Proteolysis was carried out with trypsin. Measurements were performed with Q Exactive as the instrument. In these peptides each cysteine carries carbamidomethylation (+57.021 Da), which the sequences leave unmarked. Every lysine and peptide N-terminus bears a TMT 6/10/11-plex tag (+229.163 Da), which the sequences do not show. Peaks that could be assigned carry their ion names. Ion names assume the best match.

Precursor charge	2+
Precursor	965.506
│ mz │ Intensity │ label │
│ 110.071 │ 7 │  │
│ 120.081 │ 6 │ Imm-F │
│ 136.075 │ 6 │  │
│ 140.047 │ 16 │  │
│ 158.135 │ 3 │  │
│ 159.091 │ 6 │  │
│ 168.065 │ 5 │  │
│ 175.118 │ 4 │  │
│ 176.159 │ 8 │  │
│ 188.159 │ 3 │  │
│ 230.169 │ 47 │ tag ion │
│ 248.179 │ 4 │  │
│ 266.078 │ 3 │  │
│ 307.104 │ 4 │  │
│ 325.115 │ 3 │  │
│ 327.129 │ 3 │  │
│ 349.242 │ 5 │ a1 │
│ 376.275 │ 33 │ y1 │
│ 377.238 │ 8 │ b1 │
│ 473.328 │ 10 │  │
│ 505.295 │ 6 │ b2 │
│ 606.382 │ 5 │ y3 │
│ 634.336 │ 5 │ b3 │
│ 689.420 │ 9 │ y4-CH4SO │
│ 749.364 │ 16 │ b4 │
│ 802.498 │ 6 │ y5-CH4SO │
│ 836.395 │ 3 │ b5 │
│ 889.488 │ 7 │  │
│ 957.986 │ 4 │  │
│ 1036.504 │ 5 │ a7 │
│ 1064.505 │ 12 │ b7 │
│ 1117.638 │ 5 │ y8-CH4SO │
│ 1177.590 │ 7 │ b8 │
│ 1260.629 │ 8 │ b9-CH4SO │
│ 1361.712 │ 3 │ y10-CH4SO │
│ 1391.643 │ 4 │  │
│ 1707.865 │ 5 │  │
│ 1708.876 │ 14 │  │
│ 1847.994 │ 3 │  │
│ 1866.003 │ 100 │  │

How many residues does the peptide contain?
12 residues in total.

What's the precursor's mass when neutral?
By the relation M = (m/z − 1.00728) × 2, M is 1928.997 Da.

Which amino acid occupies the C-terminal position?
The residue is lysine (K).

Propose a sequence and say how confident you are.
* FQEDSEVLM[Oxidation]MVK (confidence 98%)

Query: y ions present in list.
y1 and y3.

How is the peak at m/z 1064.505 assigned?
mz=1064.505; ion=b7; description=the first 7 residues (FQEDSEV), charge 1+